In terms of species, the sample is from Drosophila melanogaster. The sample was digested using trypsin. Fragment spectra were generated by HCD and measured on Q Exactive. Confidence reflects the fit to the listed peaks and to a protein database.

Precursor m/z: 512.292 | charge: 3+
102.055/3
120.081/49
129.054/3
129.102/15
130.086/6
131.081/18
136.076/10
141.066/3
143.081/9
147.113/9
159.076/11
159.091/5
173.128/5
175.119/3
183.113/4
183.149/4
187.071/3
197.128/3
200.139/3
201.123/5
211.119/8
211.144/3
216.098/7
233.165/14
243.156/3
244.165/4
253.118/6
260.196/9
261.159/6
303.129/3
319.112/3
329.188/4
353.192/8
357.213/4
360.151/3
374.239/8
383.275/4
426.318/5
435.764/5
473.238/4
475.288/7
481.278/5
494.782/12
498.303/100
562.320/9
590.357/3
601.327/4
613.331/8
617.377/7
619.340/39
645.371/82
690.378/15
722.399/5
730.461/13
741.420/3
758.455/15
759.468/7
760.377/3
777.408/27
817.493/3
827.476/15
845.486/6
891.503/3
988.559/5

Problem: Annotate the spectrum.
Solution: immonium F 120.08, y1-H2O 129.10, y1-NH3 130.09, int SA-CO 131.08, int SA-H2O 141.07, y1 147.11, int SA 159.08, int LS-CO 173.13, int LS-H2O 183.11, int LS 201.12, int TN 216.10, int FL-CO 233.17, y2 260.20, int FL 261.16, int STN 303.13, y3-NH3 357.21, int GSTN 360.15, y3 374.24, b3 383.28, y4 475.29, b4-NH3 481.28, b4 498.30, y5 562.32, y6-H2O 601.33, a5 617.38, y6 619.34, b5 645.37, y7 690.38, a6 730.46, b6 758.46, y8-NH3 760.38, y8 777.41, a7 817.49, b7-H2O 827.48, b7 845.49

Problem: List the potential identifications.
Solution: RLIDFLSAGSTNLK, 99%

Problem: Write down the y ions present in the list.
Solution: y1, y2, y3, y4, y5, y6, y7 and y8.

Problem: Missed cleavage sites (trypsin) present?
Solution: Count: 1. Location: after R1.

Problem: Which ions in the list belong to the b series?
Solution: b3, b4, b5, b6 and b7.